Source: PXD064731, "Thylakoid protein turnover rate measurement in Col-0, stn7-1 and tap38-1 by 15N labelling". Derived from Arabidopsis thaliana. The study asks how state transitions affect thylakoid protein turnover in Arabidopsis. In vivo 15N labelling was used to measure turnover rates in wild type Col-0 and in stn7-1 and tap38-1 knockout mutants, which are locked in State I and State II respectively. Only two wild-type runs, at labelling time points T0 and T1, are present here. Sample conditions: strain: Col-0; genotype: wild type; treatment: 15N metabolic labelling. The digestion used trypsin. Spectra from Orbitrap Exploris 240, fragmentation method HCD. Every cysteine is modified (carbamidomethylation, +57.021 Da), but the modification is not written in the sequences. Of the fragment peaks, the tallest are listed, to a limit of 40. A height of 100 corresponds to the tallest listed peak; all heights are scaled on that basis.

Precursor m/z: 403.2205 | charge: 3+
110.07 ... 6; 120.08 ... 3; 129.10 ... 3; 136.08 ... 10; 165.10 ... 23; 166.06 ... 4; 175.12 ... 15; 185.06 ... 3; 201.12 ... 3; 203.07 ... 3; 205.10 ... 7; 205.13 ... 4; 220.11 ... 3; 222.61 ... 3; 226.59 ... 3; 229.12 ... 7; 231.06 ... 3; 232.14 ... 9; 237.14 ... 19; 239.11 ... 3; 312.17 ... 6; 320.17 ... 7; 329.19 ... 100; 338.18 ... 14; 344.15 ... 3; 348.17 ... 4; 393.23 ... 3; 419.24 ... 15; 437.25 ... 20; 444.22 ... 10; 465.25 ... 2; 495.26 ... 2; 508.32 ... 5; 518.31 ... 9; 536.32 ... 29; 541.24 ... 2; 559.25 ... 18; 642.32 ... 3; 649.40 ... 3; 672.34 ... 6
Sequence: VHTVVLN(deam)DPGR
Assignment confidence: confident
PTMs: deamidation on N7
Calculated monoisotopic mass: 1206.6357 Da
Matched intensity: 86%
Backbone bonds with an ion: 9 of 10
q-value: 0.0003
Neutral mass: 1206.640 Da
Order taken from the database: V1-H2
Fragment annotation: imm H (110.07), y3(2+) (165.10), y1 (175.12), internal TV (201.12), internal N(deam)D-CO (203.07), y4(2+) (222.61), internal LN(deam) (229.12), internal N(deam)D (231.06), y2 (232.14), b2 (237.14), internal HT (239.11), y3-NH3 (312.17), b3-H2O (320.17), y3 (329.19), b3 (338.18), internal LN(deam)D (344.15), b4-H2O (419.24), b4 (437.25), y4 (444.22), a5 (508.32), b5-H2O (518.31), b5 (536.32), y5-H2O (541.24), y5 (559.25), b6 (649.40), y6 (672.34)